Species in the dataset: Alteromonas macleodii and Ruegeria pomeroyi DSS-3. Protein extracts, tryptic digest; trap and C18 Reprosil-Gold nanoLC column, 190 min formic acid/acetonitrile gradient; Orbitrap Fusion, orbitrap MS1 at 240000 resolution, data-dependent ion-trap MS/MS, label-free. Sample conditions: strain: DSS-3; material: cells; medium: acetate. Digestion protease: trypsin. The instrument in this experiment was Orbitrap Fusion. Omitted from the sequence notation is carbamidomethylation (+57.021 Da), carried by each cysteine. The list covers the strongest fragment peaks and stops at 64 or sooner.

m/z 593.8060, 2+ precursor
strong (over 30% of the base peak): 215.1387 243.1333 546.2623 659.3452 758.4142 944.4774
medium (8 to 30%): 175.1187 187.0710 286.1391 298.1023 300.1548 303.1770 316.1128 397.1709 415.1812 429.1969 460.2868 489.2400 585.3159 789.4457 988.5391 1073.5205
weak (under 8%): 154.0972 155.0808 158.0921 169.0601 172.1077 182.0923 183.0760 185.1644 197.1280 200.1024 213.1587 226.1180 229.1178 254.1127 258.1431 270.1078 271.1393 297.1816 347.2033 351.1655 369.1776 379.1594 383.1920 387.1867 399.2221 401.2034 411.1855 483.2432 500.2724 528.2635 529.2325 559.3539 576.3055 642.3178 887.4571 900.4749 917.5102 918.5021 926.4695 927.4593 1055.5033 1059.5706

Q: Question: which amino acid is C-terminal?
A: R (arginine).

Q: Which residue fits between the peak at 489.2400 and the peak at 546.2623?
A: Gap: 57.0223 | Match: glycine (G) | Residue mass: 57.0215

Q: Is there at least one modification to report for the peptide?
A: The answer is no.

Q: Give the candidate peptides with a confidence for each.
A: IEGEVIGGEQR [99%]

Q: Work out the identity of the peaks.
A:
158.0921: y1-NH3
169.0601: EG-H2O internal
175.1187: y1
185.1644: VI-CO internal
187.0710: EG internal
213.1587: VI internal
215.1387: a2
229.1178: EV internal
243.1333: b2
286.1391: GEV internal
298.1023: EGE-H2O internal
300.1548: b3
303.1770: y2
316.1128: EGE internal
399.2221: GEVI internal
401.2034: a4
411.1855: b4-H2O
415.1812: EGEV internal
429.1969: b4
489.2400: y4
500.2724: a5
528.2635: b5
529.2325: y5-NH3
546.2623: y5
642.3178: y6-NH3
659.3452: y6
758.4142: y7
887.4571: y8
926.4695: y9-H2O
927.4593: y9-NH3
944.4774: y9
1055.5033: y10-H2O
1073.5205: y10
Probably co-isolated: QAAQETVLATR, charge 2, m/z 594.32; its peaks: b2 200.1024, b3 271.1393, y3 347.2033, y4 460.2868, y5 559.3539, y7 789.4457, y9 988.5391, y10 1059.5706